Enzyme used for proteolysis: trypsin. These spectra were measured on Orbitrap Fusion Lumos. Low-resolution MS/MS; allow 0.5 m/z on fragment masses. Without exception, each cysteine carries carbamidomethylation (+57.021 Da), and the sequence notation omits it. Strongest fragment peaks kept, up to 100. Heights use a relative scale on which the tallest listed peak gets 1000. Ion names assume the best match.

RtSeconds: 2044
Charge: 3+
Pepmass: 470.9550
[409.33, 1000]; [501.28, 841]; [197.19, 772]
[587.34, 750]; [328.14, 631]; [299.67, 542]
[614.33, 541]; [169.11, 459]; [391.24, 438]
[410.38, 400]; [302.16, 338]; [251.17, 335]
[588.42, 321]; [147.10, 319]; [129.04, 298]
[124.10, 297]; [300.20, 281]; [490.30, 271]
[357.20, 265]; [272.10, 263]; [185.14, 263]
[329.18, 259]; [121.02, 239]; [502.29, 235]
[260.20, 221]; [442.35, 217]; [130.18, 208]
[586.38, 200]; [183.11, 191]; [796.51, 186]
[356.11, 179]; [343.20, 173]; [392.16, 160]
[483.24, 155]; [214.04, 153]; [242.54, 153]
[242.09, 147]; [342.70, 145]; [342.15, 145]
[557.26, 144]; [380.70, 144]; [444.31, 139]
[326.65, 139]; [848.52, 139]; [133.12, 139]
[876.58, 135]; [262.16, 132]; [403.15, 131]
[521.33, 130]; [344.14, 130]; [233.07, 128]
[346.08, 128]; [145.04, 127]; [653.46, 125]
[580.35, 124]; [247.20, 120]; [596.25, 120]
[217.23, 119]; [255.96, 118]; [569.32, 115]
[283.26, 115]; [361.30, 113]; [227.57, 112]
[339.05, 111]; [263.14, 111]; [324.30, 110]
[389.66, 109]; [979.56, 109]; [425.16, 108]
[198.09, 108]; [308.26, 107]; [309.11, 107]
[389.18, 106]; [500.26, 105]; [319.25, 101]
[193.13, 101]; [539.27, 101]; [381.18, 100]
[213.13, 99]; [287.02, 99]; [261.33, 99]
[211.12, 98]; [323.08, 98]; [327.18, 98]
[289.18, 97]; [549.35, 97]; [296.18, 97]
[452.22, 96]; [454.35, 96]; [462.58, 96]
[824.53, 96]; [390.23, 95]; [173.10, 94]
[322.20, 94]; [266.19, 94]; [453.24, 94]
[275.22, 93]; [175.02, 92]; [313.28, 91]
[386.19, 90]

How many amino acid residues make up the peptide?
It has 13 residues.

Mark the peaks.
{"145.04": "b2", "147.10": "y1", "214.04": "b3-H2O", "251.17": "b5^2", "260.20": "y2", "327.18": "b4-H2O", "391.24": "y3", "392.16": "y3 M+1", "483.24": "b5-H2O", "490.30": "y4", "501.28": "b5", "502.29": "b5 M+1", "569.32": "y5-H2O", "587.34": "y5", "588.42": "y5 M+1", "614.33": "b6", "824.53": "b8"}

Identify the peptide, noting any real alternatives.
GSSIRIPLPVMLK [almost certain, 99%]

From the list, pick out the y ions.
y1, y2, y3, y4 and y5.